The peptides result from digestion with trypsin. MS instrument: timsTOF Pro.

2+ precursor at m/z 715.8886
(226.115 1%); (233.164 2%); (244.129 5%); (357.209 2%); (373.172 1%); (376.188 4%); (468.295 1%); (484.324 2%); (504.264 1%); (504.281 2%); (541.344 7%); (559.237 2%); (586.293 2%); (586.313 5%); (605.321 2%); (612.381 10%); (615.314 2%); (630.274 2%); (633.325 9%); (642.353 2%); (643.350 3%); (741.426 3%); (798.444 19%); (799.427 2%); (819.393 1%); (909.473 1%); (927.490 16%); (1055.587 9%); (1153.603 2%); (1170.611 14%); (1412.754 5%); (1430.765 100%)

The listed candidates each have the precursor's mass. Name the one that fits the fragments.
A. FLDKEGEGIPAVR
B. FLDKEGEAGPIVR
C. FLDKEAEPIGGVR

The answer is B, FLDKEGEAGPIVR.

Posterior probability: 0.99
Fragment assignments: 233.164 is a2 | 244.129 is int(DK) | 373.172 is int(DKE) | 376.188 is b3 | 484.324 is y4 | 504.281 is b4 | 541.344 is y5 | 612.381 is y6 | 615.314 is b5-H2O | 633.325 is b5 | 642.353 is y12++ | 741.426 is y7 | 798.444 is y8 | 819.393 is b7 | 909.473 is y9-H2O | 927.490 is y9 | 1055.587 is y10 | 1170.611 is y11 | 1430.765 is precursor